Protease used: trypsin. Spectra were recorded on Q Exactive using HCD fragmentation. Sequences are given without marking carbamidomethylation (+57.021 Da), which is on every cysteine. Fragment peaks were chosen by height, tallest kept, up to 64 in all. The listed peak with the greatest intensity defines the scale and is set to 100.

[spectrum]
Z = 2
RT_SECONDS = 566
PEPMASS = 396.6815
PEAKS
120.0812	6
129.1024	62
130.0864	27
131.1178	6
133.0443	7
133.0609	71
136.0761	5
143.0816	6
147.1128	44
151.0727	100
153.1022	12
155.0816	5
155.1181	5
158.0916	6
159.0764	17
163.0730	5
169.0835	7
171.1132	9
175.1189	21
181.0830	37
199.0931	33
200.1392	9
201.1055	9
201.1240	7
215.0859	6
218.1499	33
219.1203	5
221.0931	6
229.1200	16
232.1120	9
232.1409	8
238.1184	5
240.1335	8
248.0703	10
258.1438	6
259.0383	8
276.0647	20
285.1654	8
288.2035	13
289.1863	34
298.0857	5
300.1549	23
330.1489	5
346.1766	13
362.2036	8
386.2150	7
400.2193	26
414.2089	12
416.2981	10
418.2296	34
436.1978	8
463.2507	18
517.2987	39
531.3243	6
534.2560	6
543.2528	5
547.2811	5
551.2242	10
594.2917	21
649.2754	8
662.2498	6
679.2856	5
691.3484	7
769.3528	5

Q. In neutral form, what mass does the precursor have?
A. Applying (m/z − 1.00728) × 2 yields 791.348 Da.

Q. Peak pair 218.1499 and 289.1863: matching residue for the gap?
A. Delta = 71.0364; match: alanine (A) (residue mass 71.0371).

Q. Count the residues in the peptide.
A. The peptide has 7 residues.

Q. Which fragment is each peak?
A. 147.1128 is y1; 218.1499 is y2; 289.1863 is y3; 418.2296 is y4; 517.2987 is y5; 276.0647 is b2; 129.1024 is y1-H2O; 130.0864 is y1-NH3; 200.1392 is y2-H2O; 201.1240 is y2-NH3; 400.2193 is y4-H2O; 201.1055 is y4-NH3^2; 248.0703 is a2; 300.1549 is int. VEA; 133.0443 is Imm-C(cam)

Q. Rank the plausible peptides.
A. DCVEAAK (prob. 0.99)
Further peaks fit a co-eluting peptide: TPMTSQK (2+), giving 330.1489 is b3; 362.2036 is y3; 463.2507 is y4; 594.2917 is y5; 691.3484 is y6